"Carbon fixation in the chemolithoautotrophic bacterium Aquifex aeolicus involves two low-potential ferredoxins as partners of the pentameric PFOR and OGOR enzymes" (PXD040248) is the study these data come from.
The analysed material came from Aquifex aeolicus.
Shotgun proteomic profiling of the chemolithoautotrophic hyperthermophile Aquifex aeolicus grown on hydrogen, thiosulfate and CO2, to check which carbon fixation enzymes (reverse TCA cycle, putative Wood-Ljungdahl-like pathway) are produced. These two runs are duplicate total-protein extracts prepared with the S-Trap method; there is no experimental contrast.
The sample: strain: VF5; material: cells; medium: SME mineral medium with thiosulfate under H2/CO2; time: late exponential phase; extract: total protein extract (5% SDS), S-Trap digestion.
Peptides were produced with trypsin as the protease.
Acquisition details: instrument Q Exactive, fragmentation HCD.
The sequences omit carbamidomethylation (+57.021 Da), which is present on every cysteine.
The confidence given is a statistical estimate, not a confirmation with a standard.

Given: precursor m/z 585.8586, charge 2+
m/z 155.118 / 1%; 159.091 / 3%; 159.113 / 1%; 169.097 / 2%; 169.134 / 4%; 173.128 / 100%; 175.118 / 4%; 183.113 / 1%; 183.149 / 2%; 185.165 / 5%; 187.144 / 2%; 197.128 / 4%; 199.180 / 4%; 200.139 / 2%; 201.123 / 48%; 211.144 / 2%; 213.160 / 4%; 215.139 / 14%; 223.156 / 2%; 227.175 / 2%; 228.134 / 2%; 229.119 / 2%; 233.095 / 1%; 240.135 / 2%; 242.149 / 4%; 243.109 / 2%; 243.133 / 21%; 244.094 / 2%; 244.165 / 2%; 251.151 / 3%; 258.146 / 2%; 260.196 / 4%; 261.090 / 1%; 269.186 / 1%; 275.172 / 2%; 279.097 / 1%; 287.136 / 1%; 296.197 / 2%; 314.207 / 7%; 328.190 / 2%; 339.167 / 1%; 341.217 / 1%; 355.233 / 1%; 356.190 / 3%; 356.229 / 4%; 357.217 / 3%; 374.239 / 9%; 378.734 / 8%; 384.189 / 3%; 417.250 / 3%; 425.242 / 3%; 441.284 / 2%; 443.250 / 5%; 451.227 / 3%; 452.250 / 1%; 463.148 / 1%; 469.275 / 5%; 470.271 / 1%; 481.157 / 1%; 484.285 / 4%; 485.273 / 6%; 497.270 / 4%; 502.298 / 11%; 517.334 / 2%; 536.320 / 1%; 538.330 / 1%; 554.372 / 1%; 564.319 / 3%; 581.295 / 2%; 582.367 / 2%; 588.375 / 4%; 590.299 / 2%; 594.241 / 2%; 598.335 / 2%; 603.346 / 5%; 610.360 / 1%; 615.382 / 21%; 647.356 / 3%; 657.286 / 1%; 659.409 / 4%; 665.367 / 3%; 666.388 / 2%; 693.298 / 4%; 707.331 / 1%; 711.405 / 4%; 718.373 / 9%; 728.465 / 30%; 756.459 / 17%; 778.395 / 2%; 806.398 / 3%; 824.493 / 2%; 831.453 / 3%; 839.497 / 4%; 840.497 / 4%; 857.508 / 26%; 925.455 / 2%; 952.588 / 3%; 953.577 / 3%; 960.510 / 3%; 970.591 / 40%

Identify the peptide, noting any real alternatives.
TVLEILQNIK
Assignment confidence: 99%

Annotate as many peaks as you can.
173.128: a2 | 183.113: b2-H2O | 185.165: internal VL-CO | 199.180: internal IL-CO | 200.139: internal NI-CO | 201.123: b2 | 213.160: internal VL | 215.139: internal LE-CO | 227.175: internal IL | 228.134: internal NI | 242.149: internal LQ | 243.109: internal QN | 243.133: internal LE | 260.196: y2 | 296.197: b3-H2O | 314.207: b3 | 355.233: internal ILQ | 356.190: internal LQN | 356.229: y3-H2O | 357.217: y3-NH3 | 374.239: y3 | 425.242: b4-H2O | 443.250: b4 | 469.275: internal ILQN | 484.285: y4-H2O | 485.273: y4-NH3 | 502.298: y4 | 615.382: y5 | 728.465: y6 | 839.497: y7-H2O | 857.508: y7 | 952.588: y8-H2O | 970.591: y8
Another precursor seems to contribute: HIEAITMEIDSVIER/3 at m/z 585.97, with 175.118: y1 | 251.151: b2 | 451.227: b4 | 603.346: y5 | 718.373: y6 | 831.453: y7